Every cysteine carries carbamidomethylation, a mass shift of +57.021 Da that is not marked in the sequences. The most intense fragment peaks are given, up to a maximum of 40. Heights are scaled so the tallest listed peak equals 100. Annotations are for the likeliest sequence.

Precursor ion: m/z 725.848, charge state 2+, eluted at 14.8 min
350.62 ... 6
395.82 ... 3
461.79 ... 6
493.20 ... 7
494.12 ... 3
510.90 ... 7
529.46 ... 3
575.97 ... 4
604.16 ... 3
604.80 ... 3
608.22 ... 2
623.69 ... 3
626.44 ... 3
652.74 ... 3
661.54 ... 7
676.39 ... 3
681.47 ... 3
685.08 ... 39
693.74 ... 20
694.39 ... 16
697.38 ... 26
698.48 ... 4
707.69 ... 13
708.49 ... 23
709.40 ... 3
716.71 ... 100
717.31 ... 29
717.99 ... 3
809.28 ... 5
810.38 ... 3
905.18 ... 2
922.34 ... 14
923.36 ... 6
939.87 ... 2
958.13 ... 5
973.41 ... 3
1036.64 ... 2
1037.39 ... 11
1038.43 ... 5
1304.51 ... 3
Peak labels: 493.20 y4; 608.22 y5 +D; 809.28 y7 +SN; 922.34 y8 +L; 461.79 y8^2; 1037.39 y9 +D; 604.16 y11^2 +GI; 716.71 parent-H2O^2; 494.12 y4 M+1; 810.38 y7 M+1; 923.36 y8 M+1; 1038.43 y9 M+1
Likeliest peptide: ENGIDLSNDKM[Oxidation]AK
Match probability: 0.99
Could also be: none in contention
Bond coverage: 6 of 12
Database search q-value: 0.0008
Precursor neutral mass: 1449.681 Da
Residues whose order the peaks leave open: E1-N2, G3-I4, S7-N8, K10-K13

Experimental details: The sample is from Trichococcus patagoniensis. Conditions of this sample: strain: DSM 18806T; material: cells; treatment: growth at 30 °C; extract: French press lysate, in-gel tryptic digest; fraction: gel slice a. Cleavage enzyme: trypsin. Spectra were recorded on LTQ Orbitrap using CID fragmentation. Low-resolution MS/MS; allow 0.5 m/z on fragment masses.